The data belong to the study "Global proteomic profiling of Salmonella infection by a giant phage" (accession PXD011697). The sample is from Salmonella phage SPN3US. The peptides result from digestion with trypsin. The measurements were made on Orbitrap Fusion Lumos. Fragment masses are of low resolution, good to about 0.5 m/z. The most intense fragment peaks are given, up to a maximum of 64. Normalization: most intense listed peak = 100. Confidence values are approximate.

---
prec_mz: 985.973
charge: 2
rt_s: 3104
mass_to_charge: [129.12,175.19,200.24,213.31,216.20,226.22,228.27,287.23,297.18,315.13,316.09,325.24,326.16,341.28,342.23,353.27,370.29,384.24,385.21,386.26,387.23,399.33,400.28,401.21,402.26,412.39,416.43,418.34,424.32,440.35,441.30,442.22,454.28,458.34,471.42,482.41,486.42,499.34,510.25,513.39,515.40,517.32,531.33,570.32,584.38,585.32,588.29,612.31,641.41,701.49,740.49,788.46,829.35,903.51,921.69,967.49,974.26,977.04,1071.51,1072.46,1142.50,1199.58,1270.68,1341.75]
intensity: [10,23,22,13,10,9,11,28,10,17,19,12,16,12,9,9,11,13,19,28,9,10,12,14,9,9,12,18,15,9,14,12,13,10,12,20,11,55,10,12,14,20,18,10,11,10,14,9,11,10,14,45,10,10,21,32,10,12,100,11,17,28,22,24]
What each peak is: 175.19 -> y1 +R; 402.26 -> y3 +QV; 499.34 -> y4 +P; 788.46 -> y6 +C(+57.02)E; 903.51 -> y7 +D; 1071.51 -> y9 +PA; 1142.50 -> y10 +A; 1199.58 -> y11 +G; 1270.68 -> y12 +A; 1341.75 -> y13 +A; 315.13 -> b3 +VSQ; 386.26 -> b4 +A; 517.32 -> b5 +M; 701.49 -> b7 +IA; 384.24 -> y3-H2O; 297.18 -> b3-H2O; 612.31 -> b6-H2O; 287.23 -> a3; 829.35 -> b9 or y16++; 977.04 -> precursor-H2O++; 387.23 -> b4 13C; 1072.46 -> y9 13C
Plausible peptides:
  VSQAMIAAGAPADC(+57.02)EPQVR	0.99
Modifications: carbamidomethylation on C14
Chemical formula: C81H135N25O28S2
Calculated monoisotopic mass: 1969.9350 Da
Explained intensity: 48%